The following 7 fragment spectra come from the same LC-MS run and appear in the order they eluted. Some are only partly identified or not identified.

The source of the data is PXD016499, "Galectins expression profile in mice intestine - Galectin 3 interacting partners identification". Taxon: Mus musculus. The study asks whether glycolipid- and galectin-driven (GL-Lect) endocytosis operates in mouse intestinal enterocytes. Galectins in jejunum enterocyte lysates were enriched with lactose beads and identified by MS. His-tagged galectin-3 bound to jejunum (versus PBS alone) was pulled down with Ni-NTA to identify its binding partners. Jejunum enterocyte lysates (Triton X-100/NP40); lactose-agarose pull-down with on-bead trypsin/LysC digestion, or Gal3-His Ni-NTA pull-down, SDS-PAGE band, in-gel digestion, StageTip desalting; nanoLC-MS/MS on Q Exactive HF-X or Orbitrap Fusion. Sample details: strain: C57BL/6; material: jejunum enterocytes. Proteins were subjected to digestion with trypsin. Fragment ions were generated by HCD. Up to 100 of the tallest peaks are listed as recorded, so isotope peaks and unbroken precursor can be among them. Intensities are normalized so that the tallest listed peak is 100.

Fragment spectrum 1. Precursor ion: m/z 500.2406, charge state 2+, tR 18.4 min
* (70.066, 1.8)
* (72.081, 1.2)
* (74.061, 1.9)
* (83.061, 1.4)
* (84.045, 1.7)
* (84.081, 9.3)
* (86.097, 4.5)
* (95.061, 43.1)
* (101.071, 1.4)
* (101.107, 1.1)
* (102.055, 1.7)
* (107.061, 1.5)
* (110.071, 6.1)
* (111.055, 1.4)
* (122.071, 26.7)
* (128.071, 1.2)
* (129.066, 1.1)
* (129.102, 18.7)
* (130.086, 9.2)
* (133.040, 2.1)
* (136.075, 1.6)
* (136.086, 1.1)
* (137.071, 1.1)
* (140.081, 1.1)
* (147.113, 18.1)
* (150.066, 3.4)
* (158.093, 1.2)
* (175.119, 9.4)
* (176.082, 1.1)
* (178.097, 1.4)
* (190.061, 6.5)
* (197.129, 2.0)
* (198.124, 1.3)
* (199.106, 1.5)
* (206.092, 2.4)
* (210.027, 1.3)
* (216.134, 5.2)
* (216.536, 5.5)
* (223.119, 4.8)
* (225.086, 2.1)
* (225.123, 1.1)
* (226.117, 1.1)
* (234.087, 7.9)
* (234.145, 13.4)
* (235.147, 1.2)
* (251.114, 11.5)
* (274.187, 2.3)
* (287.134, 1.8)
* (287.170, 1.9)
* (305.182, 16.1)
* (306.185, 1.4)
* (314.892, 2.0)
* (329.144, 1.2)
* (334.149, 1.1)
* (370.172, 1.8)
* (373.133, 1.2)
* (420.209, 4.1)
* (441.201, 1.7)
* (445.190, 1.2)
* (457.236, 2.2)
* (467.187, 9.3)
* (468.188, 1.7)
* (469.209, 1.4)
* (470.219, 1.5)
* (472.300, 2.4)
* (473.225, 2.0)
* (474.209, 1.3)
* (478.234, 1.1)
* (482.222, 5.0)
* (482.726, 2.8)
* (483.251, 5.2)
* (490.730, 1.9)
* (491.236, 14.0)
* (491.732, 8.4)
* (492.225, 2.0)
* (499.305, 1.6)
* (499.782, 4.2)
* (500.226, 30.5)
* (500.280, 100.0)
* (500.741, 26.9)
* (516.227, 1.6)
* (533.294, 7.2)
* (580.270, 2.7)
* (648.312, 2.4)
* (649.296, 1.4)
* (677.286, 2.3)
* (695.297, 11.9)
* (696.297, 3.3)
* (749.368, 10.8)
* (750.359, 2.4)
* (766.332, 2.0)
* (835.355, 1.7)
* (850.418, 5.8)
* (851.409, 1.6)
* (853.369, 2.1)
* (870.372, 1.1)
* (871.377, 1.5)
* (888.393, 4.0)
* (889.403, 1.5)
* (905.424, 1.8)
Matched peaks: 70.066 (imm. P) | 74.061 (imm. T) | 84.081 (imm. K-NH3) | 86.097 (imm. L/I) | 101.107 (imm. K) | 110.071 (imm. H) | 129.102 (y1-H2O) | 130.086 (y1-NH3) | 147.113 (y1) | 216.134 (y2-H2O) | 223.119 (a2) | 234.145 (y2) | 235.147 (y2 13C) | 251.114 (b2) | 287.170 (y3-H2O) | 305.182 (y3) | 306.185 (y3 13C) | 334.149 (b3-H2O) | 420.209 (y4) | 445.190 (int(TDLD)) | 467.187 (b4) | 468.188 (b4 13C) | 491.236 (p-H2O^2) | 533.294 (y5) | 580.270 (b5) | 648.312 (y6) | 677.286 (b6-H2O) | 695.297 (b6) | 696.297 (b6 13C) | 749.368 (y7) | 766.332 (b7) | 835.355 (b8-H2O) | 853.369 (b8)
Peptide call: HP[Oxidation]TDLDASK
Chance of being right: 60%
Other possibilities: H[Oxidation]PTDLDASK (15%); none of these (25%)
Localization is not certain.
Measured neutral mass: 998.467 Da

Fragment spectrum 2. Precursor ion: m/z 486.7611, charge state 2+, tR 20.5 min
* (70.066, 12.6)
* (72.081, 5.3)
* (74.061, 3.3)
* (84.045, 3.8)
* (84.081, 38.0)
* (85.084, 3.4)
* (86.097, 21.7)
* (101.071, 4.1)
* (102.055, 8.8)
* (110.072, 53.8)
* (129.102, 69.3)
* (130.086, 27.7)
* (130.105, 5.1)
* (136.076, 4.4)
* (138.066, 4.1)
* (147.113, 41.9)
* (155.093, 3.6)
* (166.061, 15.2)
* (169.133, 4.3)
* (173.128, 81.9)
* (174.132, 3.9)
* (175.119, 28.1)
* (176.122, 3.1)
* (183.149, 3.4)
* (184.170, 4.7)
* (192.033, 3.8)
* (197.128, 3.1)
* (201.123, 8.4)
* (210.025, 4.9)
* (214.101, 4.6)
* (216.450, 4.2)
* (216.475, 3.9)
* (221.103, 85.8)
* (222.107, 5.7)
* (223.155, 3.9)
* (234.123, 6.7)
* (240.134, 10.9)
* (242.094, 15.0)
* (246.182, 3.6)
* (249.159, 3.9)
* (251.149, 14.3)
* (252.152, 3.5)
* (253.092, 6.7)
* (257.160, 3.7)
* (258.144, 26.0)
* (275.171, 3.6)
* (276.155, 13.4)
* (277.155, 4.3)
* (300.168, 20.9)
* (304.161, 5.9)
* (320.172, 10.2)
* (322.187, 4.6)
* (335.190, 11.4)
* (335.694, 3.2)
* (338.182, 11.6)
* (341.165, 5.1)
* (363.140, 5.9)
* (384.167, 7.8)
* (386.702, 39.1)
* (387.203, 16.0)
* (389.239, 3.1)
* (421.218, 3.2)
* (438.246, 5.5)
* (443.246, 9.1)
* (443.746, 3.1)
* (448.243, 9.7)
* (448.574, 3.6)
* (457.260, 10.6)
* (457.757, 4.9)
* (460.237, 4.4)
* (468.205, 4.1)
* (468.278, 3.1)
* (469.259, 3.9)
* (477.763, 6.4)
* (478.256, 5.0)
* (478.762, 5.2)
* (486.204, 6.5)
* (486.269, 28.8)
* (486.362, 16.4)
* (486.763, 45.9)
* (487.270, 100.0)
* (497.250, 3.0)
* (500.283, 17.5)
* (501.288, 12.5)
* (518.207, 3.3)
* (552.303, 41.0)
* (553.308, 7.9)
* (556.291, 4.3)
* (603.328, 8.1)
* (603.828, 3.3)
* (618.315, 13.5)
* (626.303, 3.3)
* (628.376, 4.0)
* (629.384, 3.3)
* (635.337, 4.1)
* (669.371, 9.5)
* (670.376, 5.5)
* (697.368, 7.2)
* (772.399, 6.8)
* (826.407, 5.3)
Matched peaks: 74.061 (imm. T) | 84.045 (imm. E-H2O) | 84.081 (imm. K-NH3) | 85.084 (imm. K-NH3 13C) | 86.097 (imm. L/I) | 102.055 (imm. E) | 129.102 (y1-H2O) | 130.086 (y1-NH3) | 130.105 (y1-H2O 13C) | 136.076 (imm. Y) | 147.113 (y1) | 258.144 (y2-H2O) | 276.155 (y2) | 320.172 (b2) | 389.239 (y3) | 421.218 (b3) | 486.763 (p^2) | 552.303 (y4) | 553.308 (y4 13C) | 635.337 (y5-H2O) | 669.371 (a5) | 670.376 (a5 13C) | 697.368 (b5) | 826.407 (b6)
Peptide call: RYTYLEK
Chance of being right: 95%
Formula: C45H69N11O13 | Intensity explained: 32% | Cleavages seen: 5 of 6 | Measured neutral mass: 971.508 Da

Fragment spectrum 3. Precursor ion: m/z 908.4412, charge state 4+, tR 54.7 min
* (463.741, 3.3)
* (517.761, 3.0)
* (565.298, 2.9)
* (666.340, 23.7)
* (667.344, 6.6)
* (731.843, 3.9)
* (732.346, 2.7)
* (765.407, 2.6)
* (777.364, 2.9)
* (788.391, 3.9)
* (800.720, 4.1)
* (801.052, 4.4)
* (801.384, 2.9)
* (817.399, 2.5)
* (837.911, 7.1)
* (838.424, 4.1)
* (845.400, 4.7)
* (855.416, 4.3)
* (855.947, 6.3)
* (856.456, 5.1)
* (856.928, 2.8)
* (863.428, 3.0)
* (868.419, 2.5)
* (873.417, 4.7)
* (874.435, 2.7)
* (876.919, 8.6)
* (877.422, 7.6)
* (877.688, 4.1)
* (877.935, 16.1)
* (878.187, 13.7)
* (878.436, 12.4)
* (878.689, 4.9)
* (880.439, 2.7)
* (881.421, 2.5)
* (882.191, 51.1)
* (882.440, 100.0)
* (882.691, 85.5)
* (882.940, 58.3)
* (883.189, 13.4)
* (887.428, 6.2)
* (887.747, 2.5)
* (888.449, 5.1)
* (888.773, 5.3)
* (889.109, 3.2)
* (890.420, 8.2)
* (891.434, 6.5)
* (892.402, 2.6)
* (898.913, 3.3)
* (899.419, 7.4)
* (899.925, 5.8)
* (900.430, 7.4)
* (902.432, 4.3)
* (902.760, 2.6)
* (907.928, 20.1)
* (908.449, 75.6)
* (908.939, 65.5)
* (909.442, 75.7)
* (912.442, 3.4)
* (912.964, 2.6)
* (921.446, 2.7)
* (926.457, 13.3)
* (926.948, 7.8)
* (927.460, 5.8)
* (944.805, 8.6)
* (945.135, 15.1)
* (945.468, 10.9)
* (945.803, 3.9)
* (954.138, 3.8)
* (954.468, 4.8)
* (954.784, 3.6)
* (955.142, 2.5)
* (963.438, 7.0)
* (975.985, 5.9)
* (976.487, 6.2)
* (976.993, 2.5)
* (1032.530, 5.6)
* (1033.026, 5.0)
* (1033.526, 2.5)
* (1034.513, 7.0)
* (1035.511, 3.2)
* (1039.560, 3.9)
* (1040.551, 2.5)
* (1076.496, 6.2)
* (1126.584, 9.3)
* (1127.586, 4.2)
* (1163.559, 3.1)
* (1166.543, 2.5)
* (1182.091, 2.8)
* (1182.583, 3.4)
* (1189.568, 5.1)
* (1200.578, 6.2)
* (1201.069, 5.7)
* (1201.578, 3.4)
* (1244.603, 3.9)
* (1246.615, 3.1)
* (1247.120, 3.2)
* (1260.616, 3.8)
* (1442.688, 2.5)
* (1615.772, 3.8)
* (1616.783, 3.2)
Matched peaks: 463.741 (b9^2) | 565.298 (y5) | 666.340 (y6) | 667.344 (y6 13C) | 765.407 (y7) | 788.391 (b23^3) | 855.416 (b8) | 863.428 (y8-NH3) | 868.419 (b16-NH3^2) | 876.919 (b16^2) | 877.422 (b16^2 13C) | 880.439 (y8) | 881.421 (y17-H2O^2) | 890.420 (y17^2) | 902.432 (y25^3) | 902.760 (y25^3 13C) | 926.457 (b9) | 927.460 (b9 13C) | 975.985 (b18^2) | 976.487 (b18^2 13C) | 976.993 (b18^2 13C2) | 1032.530 (b19^2) | 1033.026 (b19^2 13C) | 1033.526 (b19^2 13C2) | 1039.560 (b10) | 1126.584 (b11) | 1127.586 (b11 13C) | 1182.091 (b23^2) | 1246.615 (b24^2) | 1247.120 (b24^2 13C) | 1615.772 (b15) | 1616.783 (b15 13C)
Peptide call: TERPVNSAALSPNYDHVVLGGGQEAM[Carbamidomethyl]DVTTTSTR
Chance of being right: 70%
Other possibilities: none of these (30%)
Measured neutral mass: 3629.736 Da

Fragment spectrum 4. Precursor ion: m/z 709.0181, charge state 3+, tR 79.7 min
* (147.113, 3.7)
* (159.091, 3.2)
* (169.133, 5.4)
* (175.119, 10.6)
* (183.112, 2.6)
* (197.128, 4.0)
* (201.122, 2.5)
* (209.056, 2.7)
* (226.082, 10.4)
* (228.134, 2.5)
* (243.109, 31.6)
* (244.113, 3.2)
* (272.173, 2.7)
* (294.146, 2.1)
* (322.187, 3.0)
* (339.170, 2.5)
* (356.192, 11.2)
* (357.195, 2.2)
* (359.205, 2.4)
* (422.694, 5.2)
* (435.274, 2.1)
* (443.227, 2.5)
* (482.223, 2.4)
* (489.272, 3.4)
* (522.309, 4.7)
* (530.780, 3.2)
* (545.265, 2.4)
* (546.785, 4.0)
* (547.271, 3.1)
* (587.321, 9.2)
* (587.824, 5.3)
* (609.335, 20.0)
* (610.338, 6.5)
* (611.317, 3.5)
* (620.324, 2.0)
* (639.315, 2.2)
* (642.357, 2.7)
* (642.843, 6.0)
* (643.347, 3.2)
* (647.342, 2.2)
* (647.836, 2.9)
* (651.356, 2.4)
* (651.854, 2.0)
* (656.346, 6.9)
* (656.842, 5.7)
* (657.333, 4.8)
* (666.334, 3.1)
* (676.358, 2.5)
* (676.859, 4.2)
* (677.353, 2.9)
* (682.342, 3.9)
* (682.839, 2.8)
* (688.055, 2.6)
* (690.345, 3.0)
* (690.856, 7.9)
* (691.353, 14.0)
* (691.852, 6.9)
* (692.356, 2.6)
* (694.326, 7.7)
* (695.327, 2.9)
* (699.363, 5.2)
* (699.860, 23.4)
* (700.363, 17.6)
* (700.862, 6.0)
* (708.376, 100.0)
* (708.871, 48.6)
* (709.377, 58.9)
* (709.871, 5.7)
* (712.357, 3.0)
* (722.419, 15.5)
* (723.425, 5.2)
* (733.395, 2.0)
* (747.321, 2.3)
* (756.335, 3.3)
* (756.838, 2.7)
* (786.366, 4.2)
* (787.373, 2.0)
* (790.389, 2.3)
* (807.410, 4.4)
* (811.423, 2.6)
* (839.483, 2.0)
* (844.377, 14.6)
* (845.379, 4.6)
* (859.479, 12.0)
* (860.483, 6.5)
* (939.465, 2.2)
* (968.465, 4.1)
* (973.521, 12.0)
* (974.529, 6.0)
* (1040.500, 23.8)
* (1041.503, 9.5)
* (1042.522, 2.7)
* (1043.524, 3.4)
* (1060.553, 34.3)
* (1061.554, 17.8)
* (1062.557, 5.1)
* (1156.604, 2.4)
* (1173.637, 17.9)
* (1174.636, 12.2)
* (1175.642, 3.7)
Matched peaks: 175.119 (y1) | 272.173 (y2) | 359.205 (y3) | 422.694 (y8^2) | 545.265 (y5) | 639.315 (b7-H2O) | 657.333 (b7) | 666.334 (y20^3) | 747.321 (y7) | 786.366 (b8) | 787.373 (b8 13C) | 844.377 (y8) | 845.379 (y8 13C) | 968.465 (b10-H2O) | 1040.500 (y10) | 1041.503 (y10 13C)
Peptide call: QSVAN[Deamidated]GVEISVPVPSDADSPR
Chance of being right: 75%
Other possibilities: Q[Deamidated]SVANGVEISVPVPSDADSPR (5%); none of these (20%)
Localization is not certain.
Measured neutral mass: 2124.032 Da

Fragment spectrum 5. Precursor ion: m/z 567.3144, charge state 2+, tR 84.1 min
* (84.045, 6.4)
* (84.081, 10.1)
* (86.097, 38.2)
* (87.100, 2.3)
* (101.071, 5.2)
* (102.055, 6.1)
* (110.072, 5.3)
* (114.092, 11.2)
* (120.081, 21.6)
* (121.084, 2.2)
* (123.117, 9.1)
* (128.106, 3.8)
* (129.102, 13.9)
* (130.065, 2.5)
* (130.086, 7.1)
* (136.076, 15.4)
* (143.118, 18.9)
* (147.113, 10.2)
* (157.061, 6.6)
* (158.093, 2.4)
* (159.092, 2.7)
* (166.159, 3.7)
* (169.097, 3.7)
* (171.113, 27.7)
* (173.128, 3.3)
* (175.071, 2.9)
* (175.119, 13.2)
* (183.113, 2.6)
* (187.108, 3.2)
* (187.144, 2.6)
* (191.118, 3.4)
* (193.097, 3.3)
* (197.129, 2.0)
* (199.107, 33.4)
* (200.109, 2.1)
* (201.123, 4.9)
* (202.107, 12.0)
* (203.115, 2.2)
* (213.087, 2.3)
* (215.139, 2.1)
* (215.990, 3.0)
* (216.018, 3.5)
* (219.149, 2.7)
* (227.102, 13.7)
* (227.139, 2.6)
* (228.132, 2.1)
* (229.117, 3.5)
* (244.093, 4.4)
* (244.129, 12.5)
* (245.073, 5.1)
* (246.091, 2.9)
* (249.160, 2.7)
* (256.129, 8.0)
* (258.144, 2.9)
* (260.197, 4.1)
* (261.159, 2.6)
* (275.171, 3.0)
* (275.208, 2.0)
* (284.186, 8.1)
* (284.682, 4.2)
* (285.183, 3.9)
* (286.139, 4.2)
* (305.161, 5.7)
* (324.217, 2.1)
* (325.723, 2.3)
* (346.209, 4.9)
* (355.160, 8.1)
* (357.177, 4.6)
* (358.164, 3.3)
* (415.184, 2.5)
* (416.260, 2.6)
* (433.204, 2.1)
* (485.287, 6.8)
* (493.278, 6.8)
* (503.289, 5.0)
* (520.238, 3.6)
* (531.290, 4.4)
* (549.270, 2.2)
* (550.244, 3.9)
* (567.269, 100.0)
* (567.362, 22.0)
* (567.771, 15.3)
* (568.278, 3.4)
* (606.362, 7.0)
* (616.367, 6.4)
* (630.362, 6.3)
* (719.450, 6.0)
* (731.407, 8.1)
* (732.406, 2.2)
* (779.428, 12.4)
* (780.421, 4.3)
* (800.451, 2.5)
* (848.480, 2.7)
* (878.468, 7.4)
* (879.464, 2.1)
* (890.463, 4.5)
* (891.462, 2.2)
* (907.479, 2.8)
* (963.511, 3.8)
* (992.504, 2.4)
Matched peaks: 84.045 (imm. E-H2O) | 84.081 (imm. K-NH3) | 86.097 (imm. L/I) | 87.100 (imm. L/I 13C) | 101.071 (imm. Q) | 102.055 (imm. E) | 120.081 (imm. F) | 121.084 (imm. F 13C) | 129.102 (y1-H2O) | 130.086 (y1-NH3) | 143.118 (a2) | 147.113 (y1) | 171.113 (b2) | 258.144 (a3) | 275.171 (y2) | 286.139 (b3) | 346.209 (y3) | 358.164 (int(LDE)) | 415.184 (b4) | 493.278 (y4) | 503.289 (int(ELIF)) | 606.362 (y5) | 719.450 (y6) | 848.480 (y7) | 963.511 (y8)
Peptide call: GLDELIFAQK
Chance of being right: 99%
Formula: C52H84N12O16 | Intensity explained: 30% | Cleavages seen: 8 of 9 | Measured neutral mass: 1132.614 Da

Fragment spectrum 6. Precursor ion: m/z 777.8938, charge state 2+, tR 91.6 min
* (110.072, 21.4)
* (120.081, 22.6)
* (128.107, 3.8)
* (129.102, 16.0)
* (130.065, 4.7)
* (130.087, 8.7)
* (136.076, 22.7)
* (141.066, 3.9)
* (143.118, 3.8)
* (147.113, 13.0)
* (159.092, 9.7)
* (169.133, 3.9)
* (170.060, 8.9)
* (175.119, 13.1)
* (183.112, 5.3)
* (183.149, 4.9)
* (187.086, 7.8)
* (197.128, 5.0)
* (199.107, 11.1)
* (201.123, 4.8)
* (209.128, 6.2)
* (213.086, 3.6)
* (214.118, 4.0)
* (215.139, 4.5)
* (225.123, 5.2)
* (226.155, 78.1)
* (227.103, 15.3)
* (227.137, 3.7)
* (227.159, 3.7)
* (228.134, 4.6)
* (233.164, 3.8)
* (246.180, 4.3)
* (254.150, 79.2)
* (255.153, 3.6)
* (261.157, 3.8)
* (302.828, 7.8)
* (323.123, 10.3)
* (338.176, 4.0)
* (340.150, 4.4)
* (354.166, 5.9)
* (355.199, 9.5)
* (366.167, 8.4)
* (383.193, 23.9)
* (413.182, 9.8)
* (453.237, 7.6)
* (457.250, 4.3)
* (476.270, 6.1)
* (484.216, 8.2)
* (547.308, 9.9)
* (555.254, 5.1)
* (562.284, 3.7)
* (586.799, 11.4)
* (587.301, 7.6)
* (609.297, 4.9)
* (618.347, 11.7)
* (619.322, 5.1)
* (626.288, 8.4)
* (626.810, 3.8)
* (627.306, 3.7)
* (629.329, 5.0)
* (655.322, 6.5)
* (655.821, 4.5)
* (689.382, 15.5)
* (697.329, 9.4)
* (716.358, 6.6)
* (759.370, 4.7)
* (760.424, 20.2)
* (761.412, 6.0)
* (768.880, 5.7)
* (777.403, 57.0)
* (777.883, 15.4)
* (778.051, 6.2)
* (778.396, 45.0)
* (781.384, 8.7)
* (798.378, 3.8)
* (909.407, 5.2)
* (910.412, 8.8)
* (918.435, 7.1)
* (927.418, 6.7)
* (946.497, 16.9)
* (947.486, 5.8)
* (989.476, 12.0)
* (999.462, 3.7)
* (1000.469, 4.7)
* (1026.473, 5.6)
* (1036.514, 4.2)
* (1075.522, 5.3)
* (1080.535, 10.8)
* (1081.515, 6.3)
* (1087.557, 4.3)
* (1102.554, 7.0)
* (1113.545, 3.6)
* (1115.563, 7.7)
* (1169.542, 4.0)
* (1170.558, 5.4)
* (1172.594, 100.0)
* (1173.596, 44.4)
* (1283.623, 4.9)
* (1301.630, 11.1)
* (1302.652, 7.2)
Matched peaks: 129.102 (y1-H2O) | 130.087 (y1-NH3) | 141.066 (b1) | 147.113 (y1) | 159.092 (imm. W) | 199.107 (int(EP-CO)) | 214.118 (int(AAA)) | 226.155 (a2) | 227.103 (int(EP)) | 227.159 (a2 13C) | 246.180 (y2) | 254.150 (b2) | 255.153 (b2 13C) | 355.199 (a3) | 366.167 (b3-NH3) | 383.193 (b3) | 413.182 (int(PEW)) | 476.270 (y4) | 484.216 (int(PEWA)) | 547.308 (y5) | 555.254 (int(PEWAA)) | 586.799 (y11^2) | 587.301 (y11^2 13C) | 618.347 (y6) | 626.288 (int(PEWAAA)) | 689.382 (y7) | 760.424 (y8) | 768.880 (p-H2O^2) | 946.497 (y9) | 1172.594 (y11) | 1173.596 (y11 13C) | 1283.623 (y12-H2O) | 1301.630 (y12)
Peptide call: [Delta:H(2)C(2)]-NLEPEWAAAATEVK
Chance of being right: 85%
Other possibilities: none of these (15%)
Intensity explained: 52% | Cleavages seen: 11 of 13 | Measured neutral mass: 1553.773 Da

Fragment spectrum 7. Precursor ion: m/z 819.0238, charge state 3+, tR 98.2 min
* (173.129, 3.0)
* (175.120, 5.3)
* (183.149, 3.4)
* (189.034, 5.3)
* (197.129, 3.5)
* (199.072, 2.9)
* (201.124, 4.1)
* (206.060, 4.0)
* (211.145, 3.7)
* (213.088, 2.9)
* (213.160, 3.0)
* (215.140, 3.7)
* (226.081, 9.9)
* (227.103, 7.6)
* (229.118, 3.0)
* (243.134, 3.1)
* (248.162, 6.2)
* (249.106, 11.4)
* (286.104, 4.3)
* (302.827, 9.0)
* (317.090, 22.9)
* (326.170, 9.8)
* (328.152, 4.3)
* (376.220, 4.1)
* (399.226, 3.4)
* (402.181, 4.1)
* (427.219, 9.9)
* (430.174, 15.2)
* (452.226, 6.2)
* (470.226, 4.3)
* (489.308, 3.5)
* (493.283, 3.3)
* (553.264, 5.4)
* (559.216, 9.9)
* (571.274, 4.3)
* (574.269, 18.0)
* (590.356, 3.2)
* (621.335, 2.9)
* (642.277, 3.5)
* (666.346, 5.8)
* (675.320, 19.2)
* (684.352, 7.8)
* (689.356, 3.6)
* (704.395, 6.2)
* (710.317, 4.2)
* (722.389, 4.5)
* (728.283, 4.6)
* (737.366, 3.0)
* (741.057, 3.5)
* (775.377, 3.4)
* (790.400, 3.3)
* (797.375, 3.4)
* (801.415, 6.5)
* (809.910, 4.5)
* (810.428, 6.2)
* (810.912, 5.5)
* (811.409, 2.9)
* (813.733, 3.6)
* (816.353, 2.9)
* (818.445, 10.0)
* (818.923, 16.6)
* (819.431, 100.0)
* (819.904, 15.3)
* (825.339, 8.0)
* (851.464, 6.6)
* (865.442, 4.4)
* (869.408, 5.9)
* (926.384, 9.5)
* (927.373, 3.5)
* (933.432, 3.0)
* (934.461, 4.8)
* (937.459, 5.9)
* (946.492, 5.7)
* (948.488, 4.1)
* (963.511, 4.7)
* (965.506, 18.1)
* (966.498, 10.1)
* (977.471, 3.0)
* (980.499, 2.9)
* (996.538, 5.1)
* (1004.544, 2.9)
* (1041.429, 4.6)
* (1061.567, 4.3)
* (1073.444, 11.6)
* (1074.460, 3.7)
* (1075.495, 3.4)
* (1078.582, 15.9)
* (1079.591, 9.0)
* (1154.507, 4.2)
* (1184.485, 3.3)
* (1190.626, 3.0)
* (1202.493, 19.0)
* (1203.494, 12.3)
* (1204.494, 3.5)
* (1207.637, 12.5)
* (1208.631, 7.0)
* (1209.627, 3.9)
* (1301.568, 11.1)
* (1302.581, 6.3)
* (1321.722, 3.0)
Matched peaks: 175.120 (y1) | 286.104 (b2) | 452.226 (y4) | 642.277 (y11-H2O^2) | 710.317 (y6) | 728.283 (b6) | 825.339 (y7) | 926.384 (y8) | 927.373 (b8) | 1041.429 (b9) | 1073.444 (y9) | 1154.507 (b10) | 1184.485 (y10-H2O) | 1202.493 (y10) | 1203.494 (y10 13C) | 1204.494 (y10 13C2) | 1301.568 (y11) | 1302.581 (y11 13C)
Peptide call: [Acetyl]-ENPSEEAQNLVEFTDEEGYGR
Chance of being right: 70%
Other possibilities: none of these (30%)
Measured neutral mass: 2454.050 Da